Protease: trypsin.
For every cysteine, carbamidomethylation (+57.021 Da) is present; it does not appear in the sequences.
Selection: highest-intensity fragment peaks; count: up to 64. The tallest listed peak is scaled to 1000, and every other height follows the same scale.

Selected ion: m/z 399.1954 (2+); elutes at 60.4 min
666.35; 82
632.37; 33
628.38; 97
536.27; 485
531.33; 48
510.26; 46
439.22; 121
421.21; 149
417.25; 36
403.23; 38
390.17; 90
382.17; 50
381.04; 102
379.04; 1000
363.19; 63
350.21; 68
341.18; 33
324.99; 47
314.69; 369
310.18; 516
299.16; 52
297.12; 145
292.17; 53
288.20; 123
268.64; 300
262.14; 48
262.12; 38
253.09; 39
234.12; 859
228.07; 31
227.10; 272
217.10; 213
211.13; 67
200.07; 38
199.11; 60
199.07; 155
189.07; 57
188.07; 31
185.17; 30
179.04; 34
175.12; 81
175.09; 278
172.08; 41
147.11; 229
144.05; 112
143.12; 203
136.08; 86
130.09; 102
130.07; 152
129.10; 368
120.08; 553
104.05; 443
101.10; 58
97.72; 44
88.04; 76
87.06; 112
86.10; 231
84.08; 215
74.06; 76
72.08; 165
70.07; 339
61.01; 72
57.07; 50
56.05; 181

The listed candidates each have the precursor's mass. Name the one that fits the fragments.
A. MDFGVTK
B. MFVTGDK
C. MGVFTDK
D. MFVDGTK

Option C, MGVFTDK.

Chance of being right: 99%
Marked peaks: 72.08 is V immonium; 74.06 is T immonium; 84.08 is K-NH3 immonium; 88.04 is D immonium; 104.05 is M immonium; 120.08 is F immonium; 129.10 is y1-H2O; 130.09 is y1-NH3; 147.11 is y1; 189.07 is b2; 262.14 is y2; 363.19 is y3; 510.26 is y4; 666.35 is y6